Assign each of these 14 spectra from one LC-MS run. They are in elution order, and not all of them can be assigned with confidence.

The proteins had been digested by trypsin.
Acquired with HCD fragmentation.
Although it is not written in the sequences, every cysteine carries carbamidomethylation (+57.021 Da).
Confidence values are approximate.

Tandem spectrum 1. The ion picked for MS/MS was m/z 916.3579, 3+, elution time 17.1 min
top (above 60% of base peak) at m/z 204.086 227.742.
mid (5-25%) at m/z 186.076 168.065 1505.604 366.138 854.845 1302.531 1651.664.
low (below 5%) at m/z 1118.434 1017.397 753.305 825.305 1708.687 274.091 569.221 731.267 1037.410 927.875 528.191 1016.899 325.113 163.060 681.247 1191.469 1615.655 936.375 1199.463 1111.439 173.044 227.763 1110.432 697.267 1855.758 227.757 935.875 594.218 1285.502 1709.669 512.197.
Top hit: VTYNGSSCGDDK plus an N-glycan near 1445 Da; its composition is open (fairly high)
Ions assigned: 594.218 = y5 | 681.247 = y6 +S | 825.305 = y8 +GS | 168.065 = ox HexNAc-2H2O | 186.076 = ox HexNAc-H2O | 204.086 = ox HexNAc | 366.138 = ox HexHexNAc | 512.197 = ox HexHexNAcFuc | 528.191 = ox Hex2HexNAc | 753.305 = Y1++ | 854.845 = Y2++ | 927.875 = Y2+Fuc++ | 935.875 = Y3++ | 1016.899 = Y4++ | 1302.531 = Y0 | 1505.604 = Y1 | 1651.664 = Y1+Fuc | 1708.687 = Y2 | 936.375 = Y3++ isotope | 1017.397 = Y4++ isotope

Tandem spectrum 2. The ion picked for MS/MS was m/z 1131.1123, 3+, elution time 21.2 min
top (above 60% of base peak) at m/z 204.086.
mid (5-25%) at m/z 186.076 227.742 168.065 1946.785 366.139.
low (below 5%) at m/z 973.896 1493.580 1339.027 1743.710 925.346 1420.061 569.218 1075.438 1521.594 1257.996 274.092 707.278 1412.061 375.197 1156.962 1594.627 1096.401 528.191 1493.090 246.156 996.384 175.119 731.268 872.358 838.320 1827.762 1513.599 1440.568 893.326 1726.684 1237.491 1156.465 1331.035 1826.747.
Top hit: LTSCATNASMCGDEAR carrying about 1648 Da of N-glycan of unsettled composition (fairly high)
Ions assigned: 175.119 = y1 +R | 246.156 = y2 +A | 375.197 = y3 +E | 707.278 = y6 +CGD | 838.320 = y7 +M | 925.346 = y8 +S | 996.384 = y9 +A | 168.065 = ox HexNAc-2H2O | 186.076 = ox HexNAc-H2O | 204.086 = ox HexNAc | 366.139 = ox HexHexNAc | 528.191 = ox Hex2HexNAc | 872.358 = Y0++ | 973.896 = Y1++ | 1075.438 = Y2++ | 1156.465 = Y3++ | 1237.491 = Y4++ | 1743.710 = Y0 | 1946.785 = Y1 | 1156.962 = Y3++ isotope

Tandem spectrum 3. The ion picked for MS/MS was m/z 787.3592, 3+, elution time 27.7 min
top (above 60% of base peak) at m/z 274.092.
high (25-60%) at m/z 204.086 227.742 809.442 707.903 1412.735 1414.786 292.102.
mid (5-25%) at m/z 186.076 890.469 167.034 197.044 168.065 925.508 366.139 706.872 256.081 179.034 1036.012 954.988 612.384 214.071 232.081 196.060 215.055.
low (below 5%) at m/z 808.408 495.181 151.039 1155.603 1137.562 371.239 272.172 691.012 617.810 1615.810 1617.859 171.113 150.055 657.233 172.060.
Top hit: AVSTEPTDAAVVPR, carrying O-linked sugar of composition HexNAc1Hex1NeuAc2 (+947.323 Da) at an undetermined site (fairly high)
Ions assigned: 272.172 = y2 +PR | 371.239 = y3 +V | 612.384 = y6 +AAV | 925.508 = y9 +PTD | 1155.603 = y11 +TE | 171.113 = b2 +AV | 168.065 = ox HexNAc-2H2O | 186.076 = ox HexNAc-H2O | 204.086 = ox HexNAc | 274.092 = ox NeuAc-H2O | 292.102 = ox NeuAc | 366.139 = ox HexHexNAc | 657.233 = ox HexHexNAcNeuAc | 706.872 = Y0++ | 808.408 = Y1++ | 1412.735 = Y0 | 1615.810 = Y1

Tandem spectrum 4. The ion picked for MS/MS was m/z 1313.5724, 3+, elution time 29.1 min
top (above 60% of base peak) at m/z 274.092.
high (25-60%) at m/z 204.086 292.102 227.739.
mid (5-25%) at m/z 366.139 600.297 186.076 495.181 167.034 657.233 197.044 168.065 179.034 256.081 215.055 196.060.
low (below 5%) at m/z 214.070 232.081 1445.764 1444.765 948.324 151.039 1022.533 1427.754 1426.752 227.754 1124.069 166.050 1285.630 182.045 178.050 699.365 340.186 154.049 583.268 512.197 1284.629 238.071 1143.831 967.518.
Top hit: no confident match

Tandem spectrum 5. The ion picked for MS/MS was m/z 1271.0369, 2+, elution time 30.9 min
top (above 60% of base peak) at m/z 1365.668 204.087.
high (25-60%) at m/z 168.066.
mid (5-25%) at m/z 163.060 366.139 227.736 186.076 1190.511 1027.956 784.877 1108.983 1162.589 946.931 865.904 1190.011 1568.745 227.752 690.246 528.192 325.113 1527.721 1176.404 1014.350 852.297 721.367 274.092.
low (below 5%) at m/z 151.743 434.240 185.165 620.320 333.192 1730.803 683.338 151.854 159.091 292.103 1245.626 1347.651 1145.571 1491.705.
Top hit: VINDTWTWK carrying about 1378 Da of N-glycan of unsettled composition (fairly high)
Ions assigned: 333.192 = y2 +WK | 434.240 = y3 +T | 620.320 = y4 +W | 721.367 = y5 +T | 185.165 = a2 | 168.066 = ox HexNAc-2H2O | 186.076 = ox HexNAc-H2O | 204.087 = ox HexNAc | 366.139 = ox HexHexNAc | 528.192 = ox Hex2HexNAc | 683.338 = Y1++ | 784.877 = Y2++ | 865.904 = Y3++ | 946.931 = Y4++ | 1027.956 = Y5++ | 1162.589 = Y0 | 1365.668 = Y1 | 1568.745 = Y2 | 1730.803 = Y3 | 159.091 = imm W

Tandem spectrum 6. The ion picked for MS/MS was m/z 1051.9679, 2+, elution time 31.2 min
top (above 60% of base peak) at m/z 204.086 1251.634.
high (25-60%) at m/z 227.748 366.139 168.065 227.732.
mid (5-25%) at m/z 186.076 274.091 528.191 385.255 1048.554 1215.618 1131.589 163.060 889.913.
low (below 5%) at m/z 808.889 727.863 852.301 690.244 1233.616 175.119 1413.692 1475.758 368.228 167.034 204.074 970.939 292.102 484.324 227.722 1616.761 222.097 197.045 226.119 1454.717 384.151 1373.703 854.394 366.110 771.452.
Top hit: NYTWVPIR, glycosylated (about 1054 Da of glycan, composition uncertain) (fairly high)
Ions assigned: 175.119 = y1 +R | 385.255 = y3 +PI | 484.324 = y4 +V | 771.452 = y6 +TW | 368.228 = y3-NH3 | 168.065 = ox HexNAc-2H2O | 186.076 = ox HexNAc-H2O | 204.086 = ox HexNAc | 366.139 = ox HexHexNAc | 528.191 = ox Hex2HexNAc | 727.863 = Y2++ | 808.889 = Y3++ | 889.913 = Y4++ | 970.939 = Y5++ | 1048.554 = Y0 | 1251.634 = Y1 | 1454.717 = Y2 | 1616.761 = Y3

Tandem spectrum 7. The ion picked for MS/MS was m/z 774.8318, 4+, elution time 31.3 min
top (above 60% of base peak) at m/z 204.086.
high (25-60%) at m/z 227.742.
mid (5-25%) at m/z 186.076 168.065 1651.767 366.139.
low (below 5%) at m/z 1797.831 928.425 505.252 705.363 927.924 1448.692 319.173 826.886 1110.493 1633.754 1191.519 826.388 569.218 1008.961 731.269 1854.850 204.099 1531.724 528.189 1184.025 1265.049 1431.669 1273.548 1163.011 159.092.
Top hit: ETWNN(+1647.61)VTVWGSR (fairly high)
Ions assigned: 319.173 = y3 +GSR | 505.252 = y4 +W | 705.363 = y6 +TV | 168.065 = ox HexNAc-2H2O | 186.076 = ox HexNAc-H2O | 204.086 = ox HexNAc | 366.139 = ox HexHexNAc | 528.189 = ox Hex2HexNAc | 826.388 = Y1++ | 927.924 = Y2++ | 1008.961 = Y3++ | 1448.692 = Y0 | 1651.767 = Y1 | 1797.831 = Y1+Fuc | 1854.850 = Y2 | 159.092 = imm W | 826.886 = Y1++ isotope | 928.425 = Y2++ isotope

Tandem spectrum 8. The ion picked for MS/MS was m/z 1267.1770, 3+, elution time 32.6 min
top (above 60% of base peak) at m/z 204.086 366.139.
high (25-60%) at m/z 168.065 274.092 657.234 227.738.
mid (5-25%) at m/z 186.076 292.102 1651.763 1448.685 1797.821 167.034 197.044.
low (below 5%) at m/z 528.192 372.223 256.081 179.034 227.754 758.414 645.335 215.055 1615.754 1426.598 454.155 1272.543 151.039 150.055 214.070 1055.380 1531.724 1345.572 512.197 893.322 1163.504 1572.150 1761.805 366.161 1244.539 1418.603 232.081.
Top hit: N(+2350.83)STLCDLCIGPAK (fairly high)
Ions assigned: 372.223 = y4 | 645.335 = y6 +CI | 758.414 = y7 +L | 168.065 = ox HexNAc-2H2O | 186.076 = ox HexNAc-H2O | 204.086 = ox HexNAc | 274.092 = ox NeuAc-H2O | 292.102 = ox NeuAc | 366.139 = ox HexHexNAc | 512.197 = ox HexHexNAcFuc | 528.192 = ox Hex2HexNAc | 657.234 = ox HexHexNAcNeuAc | 1448.685 = Y0 | 1651.763 = Y1 | 1797.821 = Y1+Fuc

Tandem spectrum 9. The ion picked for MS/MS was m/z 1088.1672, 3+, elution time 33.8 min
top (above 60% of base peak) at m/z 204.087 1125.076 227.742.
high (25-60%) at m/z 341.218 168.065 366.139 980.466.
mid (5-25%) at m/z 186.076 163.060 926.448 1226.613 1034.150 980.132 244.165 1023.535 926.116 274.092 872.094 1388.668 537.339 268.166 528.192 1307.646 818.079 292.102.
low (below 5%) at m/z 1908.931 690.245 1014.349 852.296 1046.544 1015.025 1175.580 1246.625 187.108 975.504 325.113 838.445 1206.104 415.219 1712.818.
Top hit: VSVVNSTLAEAHWDPVPPK with an N-glycan of about 1216 Da, composition not settled (fairly high)
Ions assigned: 244.165 = y2 +PK | 341.218 = y3 +P | 537.339 = y5 +PV | 838.445 = y7 +WD | 975.504 = y8 +H | 1046.544 = y9 +A | 1175.580 = y10 +E | 1246.625 = y11 +A | 187.108 = b2 +VS | 268.166 = b3-H2O | 168.065 = ox HexNAc-2H2O | 186.076 = ox HexNAc-H2O | 204.087 = ox HexNAc | 366.139 = ox HexHexNAc | 528.192 = ox Hex2HexNAc | 818.079 = Y2+++ | 872.094 = Y3+++ | 926.116 = Y4+++ | 980.132 = Y5+++ | 1023.535 = Y0++ | 1125.076 = Y1++ | 1226.613 = Y2++ | 1307.646 = Y3++ | 1388.668 = Y4++ | 415.219 = int. TLAE | 926.448 = Y4+++ isotope | 980.466 = Y5+++ isotope

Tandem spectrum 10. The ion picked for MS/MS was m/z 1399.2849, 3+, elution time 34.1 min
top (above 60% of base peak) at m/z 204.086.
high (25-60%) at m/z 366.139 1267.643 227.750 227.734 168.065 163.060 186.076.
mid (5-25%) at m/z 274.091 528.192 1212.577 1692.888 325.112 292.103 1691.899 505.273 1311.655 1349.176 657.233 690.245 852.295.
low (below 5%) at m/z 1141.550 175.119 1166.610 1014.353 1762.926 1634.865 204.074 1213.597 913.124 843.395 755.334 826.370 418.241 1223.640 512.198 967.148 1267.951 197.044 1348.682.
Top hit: VTNSNANAAGPLIVAGYNVSGSVR with an N-glycan of about 1865 Da, composition not settled (fairly high)
Ions assigned: 175.119 = y1 +R | 418.241 = y4 +GSV | 505.273 = y5 +S | 843.395 = b9 | 1223.640 = b13 | 755.334 = b8-NH3 | 826.370 = b9-NH3 | 168.065 = ox HexNAc-2H2O | 186.076 = ox HexNAc-H2O | 204.086 = ox HexNAc | 366.139 = ox HexHexNAc | 528.192 = ox Hex2HexNAc | 913.124 = Y2+++ | 967.148 = Y3+++ | 1267.643 = Y1++

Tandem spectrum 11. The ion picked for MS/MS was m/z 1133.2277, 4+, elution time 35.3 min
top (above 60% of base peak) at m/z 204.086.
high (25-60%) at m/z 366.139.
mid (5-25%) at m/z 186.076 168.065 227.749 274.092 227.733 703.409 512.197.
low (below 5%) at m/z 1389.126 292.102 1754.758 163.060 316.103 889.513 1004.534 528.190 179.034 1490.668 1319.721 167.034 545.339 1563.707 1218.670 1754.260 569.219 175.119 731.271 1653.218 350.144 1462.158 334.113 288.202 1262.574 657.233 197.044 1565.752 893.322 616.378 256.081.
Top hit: DEDGGTYTCAANTTLDSVSASAVLR carrying about 1956 Da of N-glycan of unsettled composition (fairly high)
Ions assigned: 175.119 = y1 +R | 288.202 = y2 +L | 545.339 = y5 +SAV | 616.378 = y6 +A | 703.409 = y7 +S | 889.513 = y9 +SV | 1004.534 = y10 +D | 1218.670 = y12 +TL | 1319.721 = y13 +T | 168.065 = ox HexNAc-2H2O | 186.076 = ox HexNAc-H2O | 204.086 = ox HexNAc | 366.139 = ox HexHexNAc | 512.197 = ox HexHexNAcFuc | 528.190 = ox Hex2HexNAc | 1389.126 = Y1++ | 1462.158 = Y1+Fuc++ | 1490.668 = Y2++ | 1563.707 = Y2+Fuc++

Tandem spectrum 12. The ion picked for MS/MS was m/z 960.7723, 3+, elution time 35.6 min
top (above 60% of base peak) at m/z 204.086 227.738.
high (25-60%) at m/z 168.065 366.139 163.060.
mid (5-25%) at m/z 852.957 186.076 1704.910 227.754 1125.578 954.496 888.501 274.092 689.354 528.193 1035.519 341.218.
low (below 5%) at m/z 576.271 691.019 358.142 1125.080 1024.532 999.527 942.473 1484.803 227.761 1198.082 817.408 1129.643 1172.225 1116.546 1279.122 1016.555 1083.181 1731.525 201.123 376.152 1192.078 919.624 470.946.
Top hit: EVM(+15.99)SLLQPLN(+1378.48)ITK (fairly high)
Ions assigned: 376.152 = b3 +EVM(+15.99) | 576.271 = b5 +SL | 689.354 = b6 +L | 817.408 = b7 +Q | 358.142 = b3-H2O | 201.123 = a2 | 168.065 = ox HexNAc-2H2O | 186.076 = ox HexNAc-H2O | 204.086 = ox HexNAc | 366.139 = ox HexHexNAc | 528.193 = ox Hex2HexNAc | 852.957 = Y1++ | 954.496 = Y2++ | 1035.519 = Y3++ | 1116.546 = Y4++ | 1704.910 = Y1 | 341.218 = int. LNI

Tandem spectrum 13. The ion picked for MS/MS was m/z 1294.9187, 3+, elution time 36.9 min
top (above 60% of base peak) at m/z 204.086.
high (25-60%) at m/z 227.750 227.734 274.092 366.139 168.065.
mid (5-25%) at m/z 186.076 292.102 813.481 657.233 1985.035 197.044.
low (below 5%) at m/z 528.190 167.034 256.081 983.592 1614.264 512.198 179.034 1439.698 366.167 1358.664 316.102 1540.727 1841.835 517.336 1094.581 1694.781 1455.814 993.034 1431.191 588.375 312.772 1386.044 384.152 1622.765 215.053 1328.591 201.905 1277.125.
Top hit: NN(+2100.76)VTEIQGIPGAASGLIK (fairly high)
Ions assigned: 517.336 = y5 | 588.375 = y6 +A | 813.481 = y9 +PGA | 983.592 = y11 +GI | 168.065 = ox HexNAc-2H2O | 186.076 = ox HexNAc-H2O | 204.086 = ox HexNAc | 274.092 = ox NeuAc-H2O | 292.102 = ox NeuAc | 366.139 = ox HexHexNAc | 512.198 = ox HexHexNAcFuc | 528.190 = ox Hex2HexNAc | 657.233 = ox HexHexNAcNeuAc | 993.034 = Y1++ | 1094.581 = Y2++ | 1985.035 = Y1

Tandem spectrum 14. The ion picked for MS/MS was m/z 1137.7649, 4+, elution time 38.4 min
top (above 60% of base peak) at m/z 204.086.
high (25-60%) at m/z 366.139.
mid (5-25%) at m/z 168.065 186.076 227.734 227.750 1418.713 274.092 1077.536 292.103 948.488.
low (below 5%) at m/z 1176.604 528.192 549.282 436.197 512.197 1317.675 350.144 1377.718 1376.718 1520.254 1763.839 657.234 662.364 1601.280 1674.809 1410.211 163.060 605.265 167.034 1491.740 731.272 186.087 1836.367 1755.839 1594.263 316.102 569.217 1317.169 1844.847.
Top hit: GSQGQFPLTQNVTVVEGGTAILTCR, glycosylated (about 1915 Da of glycan, composition uncertain) (fairly high)
Ions assigned: 436.197 = y3 +TCR | 549.282 = y4 +L | 662.364 = y5 +I | 948.488 = y9 | 1077.536 = y10 +E | 1176.604 = y11 +V | 1376.718 = y13 +TV | 605.265 = b6 | 168.065 = ox HexNAc-2H2O | 186.076 = ox HexNAc-H2O | 204.086 = ox HexNAc | 366.139 = ox HexHexNAc | 512.197 = ox HexHexNAcFuc | 528.192 = ox Hex2HexNAc | 1317.169 = Y0++ | 1418.713 = Y1++ | 1491.740 = Y1+Fuc++ | 1520.254 = Y2++ | 1601.280 = Y3++ | 186.087 = int. QG | 1317.675 = Y0++ isotope | 1377.718 = y13 isotope